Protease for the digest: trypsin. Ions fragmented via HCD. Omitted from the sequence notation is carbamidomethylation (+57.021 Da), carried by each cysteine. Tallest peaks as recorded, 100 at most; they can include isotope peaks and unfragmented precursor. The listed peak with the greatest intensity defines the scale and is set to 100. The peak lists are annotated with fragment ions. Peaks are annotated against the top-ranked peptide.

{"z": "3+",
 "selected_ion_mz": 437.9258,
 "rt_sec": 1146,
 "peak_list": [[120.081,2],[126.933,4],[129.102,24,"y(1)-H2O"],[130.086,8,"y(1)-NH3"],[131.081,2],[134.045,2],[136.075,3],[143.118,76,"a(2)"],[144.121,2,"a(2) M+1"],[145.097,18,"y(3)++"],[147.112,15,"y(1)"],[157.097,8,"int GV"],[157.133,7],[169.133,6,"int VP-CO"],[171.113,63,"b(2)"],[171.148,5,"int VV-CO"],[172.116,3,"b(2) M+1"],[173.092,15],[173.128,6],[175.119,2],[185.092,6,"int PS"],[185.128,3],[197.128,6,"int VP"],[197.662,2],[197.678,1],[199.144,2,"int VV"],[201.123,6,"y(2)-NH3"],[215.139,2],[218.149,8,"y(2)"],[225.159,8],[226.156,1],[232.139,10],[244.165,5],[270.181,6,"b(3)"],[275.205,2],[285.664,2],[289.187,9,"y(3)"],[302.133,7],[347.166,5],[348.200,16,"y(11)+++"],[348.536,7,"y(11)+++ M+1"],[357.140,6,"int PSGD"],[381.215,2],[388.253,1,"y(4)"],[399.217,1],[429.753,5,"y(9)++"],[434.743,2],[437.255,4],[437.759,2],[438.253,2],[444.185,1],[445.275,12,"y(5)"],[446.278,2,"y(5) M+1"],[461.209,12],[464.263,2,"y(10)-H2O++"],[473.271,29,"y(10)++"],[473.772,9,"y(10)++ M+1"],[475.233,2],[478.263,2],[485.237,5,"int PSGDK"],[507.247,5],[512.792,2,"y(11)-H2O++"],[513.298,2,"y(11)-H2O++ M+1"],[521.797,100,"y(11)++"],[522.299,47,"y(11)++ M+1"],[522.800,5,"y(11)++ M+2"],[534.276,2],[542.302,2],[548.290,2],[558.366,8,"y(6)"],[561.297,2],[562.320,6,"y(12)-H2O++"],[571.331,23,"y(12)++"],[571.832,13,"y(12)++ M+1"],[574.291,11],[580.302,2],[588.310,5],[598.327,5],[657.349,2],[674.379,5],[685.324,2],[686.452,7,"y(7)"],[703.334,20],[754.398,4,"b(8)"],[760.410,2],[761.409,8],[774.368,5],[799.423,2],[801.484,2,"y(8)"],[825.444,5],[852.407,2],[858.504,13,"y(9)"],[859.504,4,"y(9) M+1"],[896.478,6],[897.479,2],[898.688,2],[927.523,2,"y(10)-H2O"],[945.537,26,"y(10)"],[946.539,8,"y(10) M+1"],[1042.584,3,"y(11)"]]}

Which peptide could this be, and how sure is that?
AVVPSGDKIGVAAK
Conf.: 99%